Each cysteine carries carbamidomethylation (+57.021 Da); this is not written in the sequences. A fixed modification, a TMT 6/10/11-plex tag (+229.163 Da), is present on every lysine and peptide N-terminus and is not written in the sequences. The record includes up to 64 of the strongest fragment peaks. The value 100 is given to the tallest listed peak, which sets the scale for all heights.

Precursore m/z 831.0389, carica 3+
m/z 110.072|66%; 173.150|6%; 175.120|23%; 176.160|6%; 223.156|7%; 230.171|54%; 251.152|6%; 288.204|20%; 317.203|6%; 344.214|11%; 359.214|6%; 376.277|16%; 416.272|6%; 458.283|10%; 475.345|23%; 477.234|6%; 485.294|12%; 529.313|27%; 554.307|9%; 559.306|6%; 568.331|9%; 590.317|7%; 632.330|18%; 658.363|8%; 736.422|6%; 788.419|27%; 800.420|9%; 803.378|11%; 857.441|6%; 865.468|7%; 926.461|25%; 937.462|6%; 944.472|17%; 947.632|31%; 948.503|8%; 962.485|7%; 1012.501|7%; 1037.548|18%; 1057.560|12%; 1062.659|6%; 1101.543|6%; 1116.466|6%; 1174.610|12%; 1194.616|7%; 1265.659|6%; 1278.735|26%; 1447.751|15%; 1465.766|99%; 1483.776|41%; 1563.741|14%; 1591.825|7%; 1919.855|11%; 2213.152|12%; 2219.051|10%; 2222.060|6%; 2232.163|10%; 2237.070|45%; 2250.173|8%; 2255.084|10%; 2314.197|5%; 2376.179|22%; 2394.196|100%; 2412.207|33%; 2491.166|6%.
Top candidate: SVS(ph)M(ox)PAETAHISS(ph)PHHELR (90%) / SVSM(ox)PAET(ph)AHISS(ph)PHHELR (5%)
These differ only in where the modification sits.
PTMs: phosphorylation on S3, oxidation on M4 and phosphorylation on S13
Molecular formula: C96[13C]4H162N29[15N]O38P2S
Monoisotopic mass: 2490.0967 Da
Bond coverage: 6 of 18
Stretches of unproven order: S3-S13, P14-H15, H16-E17
Ion assignments, assuming the first:
110.072	Imm-H
175.120	y1
230.171	intact tag
288.204	y2
317.203	b1
416.272	b2
485.294	b3-H3PO4
554.307	y4
632.330	b4-H3PO4
788.419	y6
800.420	b6-H3PO4
857.441	y7-H3PO4
944.472	y8-H3PO4
1057.560	y9-H3PO4
1101.543	b9-H3PO4
1194.616	y10-H3PO4
1265.659	y11-H3PO4

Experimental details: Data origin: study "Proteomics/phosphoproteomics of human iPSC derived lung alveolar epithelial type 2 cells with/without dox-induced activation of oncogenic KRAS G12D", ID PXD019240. The sample was prepared from Homo sapiens. The sample: strain: iPSC line with NKX2-1 GFP and SFTPC tdTomato reporters; material: iPSC-derived alveolar epithelial type 2 cells; genotype: doxycycline-inducible KRAS G12D in AAVS1; extract: phosphopeptide enrichment; tmt mix: doxycycline vs vehicle. Digestion of the proteins employed trypsin. The instrument used was Q Exactive HF-X. Multiply charged fragments may be listed at their singly charged m/z, since the data were charge-deconvoluted.